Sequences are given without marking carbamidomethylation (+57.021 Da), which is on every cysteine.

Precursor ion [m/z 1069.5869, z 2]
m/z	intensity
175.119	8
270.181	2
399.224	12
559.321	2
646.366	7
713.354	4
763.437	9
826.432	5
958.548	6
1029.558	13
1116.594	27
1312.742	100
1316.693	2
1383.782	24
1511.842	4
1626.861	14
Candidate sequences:
1. LGVEIDQAPVSAAQLGGMLLR, 0.90
Mass error: +1.3 ppm | Share of listed intensity explained: 76% | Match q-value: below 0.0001 | Organism: Pseudomonas putida | Measured neutral mass: 2137.159 Da | Residues whose order the peaks leave open: L1-V3, P9-A12, A13-L15, G16-L20
Assignments: 175.119 is y1, 270.181 is b3, 399.224 is b4, 646.366 is y6, 826.432 is b8, 958.548 is y9, 1312.742 is y13, 1383.782 is y14, 1511.842 is y15, 1626.861 is y16

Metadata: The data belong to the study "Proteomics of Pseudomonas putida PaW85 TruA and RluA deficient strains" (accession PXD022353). The sample analysed here came from Pseudomonas putida KT2440. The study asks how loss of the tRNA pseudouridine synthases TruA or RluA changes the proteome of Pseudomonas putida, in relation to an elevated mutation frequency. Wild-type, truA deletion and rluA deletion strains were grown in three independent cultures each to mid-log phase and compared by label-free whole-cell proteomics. Sample details: strain: PaW85 (KT2440 isogenic); material: whole cells; genotype: rluA deletion; medium: M9 glucose + casamino acids; time: mid-log phase. Digestion enzyme: trypsin. MS instrument: LTQ Orbitrap XL.